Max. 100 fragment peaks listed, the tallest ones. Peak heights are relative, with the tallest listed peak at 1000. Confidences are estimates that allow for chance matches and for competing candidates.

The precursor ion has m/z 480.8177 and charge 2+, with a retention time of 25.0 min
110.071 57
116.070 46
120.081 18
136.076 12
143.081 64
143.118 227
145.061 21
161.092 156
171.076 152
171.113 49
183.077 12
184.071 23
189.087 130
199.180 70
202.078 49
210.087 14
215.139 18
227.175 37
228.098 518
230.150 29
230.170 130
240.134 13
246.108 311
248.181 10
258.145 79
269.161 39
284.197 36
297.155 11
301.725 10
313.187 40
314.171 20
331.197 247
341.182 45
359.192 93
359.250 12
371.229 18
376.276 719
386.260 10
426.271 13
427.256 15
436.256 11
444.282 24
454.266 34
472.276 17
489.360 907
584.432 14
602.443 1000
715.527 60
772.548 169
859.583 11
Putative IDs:
1) TSGILLK[TMT6plex] 0.99
Monoisotopic mass: 959.6218 Da
Precursor mass error: -1.0 ppm
Matched intensity: 91%
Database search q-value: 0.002
Measured neutral mass: 959.621 Da
Order taken from the database: none
Peak annotations: y1 at 376.28, y2 at 489.36, y3 at 602.44, y4 at 715.53, y5 at 772.55, y6 at 859.58, b2 at 189.09, b3 at 246.11, b4 at 359.19, b5 at 472.28, y1-17 at 359.25, y3-18 at 584.43, b2-18 at 171.08, b3-18 at 228.10, b4-18 at 341.18, b5-18 at 454.27, a2 at 161.09, a4 at 331.20, a5 at 444.28, int. GI-28 at 143.12, int. SG at 145.06, int. GI at 171.11, int. IL-28 at 199.18, int. IL at 227.18, int. SGI-18 at 240.13, int. SGI at 258.15, int. GIL at 284.20, int. SGIL at 371.23, whole tag at 230.17

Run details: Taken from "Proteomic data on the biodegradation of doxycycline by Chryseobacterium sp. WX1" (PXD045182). Organism(s): Chryseobacterium sp. P567. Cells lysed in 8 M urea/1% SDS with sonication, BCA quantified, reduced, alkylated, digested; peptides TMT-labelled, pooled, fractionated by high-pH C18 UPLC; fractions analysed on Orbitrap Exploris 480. The sample: strain: WX1; material: cells; time: 24 h; medium: doxycycline degradation medium. The proteins were cleaved with trypsin. Instrument: Orbitrap Exploris 480 (fragmentation by HCD).